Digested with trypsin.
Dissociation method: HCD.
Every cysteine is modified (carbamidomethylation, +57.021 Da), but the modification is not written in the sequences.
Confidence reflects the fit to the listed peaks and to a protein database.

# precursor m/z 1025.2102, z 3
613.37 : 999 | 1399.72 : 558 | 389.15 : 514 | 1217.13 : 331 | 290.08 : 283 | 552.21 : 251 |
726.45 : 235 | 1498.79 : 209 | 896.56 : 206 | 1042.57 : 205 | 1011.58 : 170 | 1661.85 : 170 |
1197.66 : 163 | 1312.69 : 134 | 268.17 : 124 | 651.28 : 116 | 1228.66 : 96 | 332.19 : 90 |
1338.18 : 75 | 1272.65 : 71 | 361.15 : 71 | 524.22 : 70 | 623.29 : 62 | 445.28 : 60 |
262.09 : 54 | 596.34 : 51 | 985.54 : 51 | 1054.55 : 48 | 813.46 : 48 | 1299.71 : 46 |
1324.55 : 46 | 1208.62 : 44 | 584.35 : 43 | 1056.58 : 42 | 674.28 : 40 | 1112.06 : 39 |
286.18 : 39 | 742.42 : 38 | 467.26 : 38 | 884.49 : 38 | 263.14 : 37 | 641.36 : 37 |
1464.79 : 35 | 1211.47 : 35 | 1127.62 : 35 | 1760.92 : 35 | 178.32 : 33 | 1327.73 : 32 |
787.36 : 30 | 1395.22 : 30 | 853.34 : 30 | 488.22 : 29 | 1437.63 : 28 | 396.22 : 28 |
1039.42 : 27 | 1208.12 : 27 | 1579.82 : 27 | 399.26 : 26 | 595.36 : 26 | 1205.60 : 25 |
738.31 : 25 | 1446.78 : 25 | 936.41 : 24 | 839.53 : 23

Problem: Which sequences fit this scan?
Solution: ATLLNQPIDWTQLDHVTAATAASAPQLAR [99%]

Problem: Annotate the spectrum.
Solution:
- 268.17: b(3)-H2O
- 286.18: b(3)
- 399.26: b(4)
- 584.35: y(5)
- 641.36: b(6)
- 742.42: y(7)
- 813.46: y(8)
- 884.49: y(9)
- 985.54: y(10)
- 1054.55: y(20)²⁺
- 1056.58: y(11)
- 1112.06: y(21)²⁺
- 1127.62: y(12)
- 1208.12: y(23)-H2O²⁺
- 1208.62: y(23)-NH3²⁺
- 1217.13: y(23)²⁺
- 1228.66: y(13)
- 1272.65: y(24)-NH3²⁺
- 1327.73: y(14)
- 1338.18: y(25)²⁺
- 1446.78: y(15)-H2O
- 1464.79: y(15)
- 1579.82: y(16)
Looks chimeric with: CEVYVSDWDGIIPALNAK [z=2] - b(2) 290.08, y(3) 332.19, b(3) 389.15, y(4) 445.28, b(4) 552.21, y(6) 613.37, b(5) 651.28, y(7) 726.45, b(6) 738.31, y(8) 839.53, b(7) 853.34, y(9) 896.56, y(10) 1011.58, b(8) 1039.42, y(11) 1197.66, b(10) 1211.47, y(12) 1312.69, b(11) 1324.55, y(13) 1399.72, b(12) 1437.63, y(14) 1498.79, y(15) 1661.85, y(16) 1760.92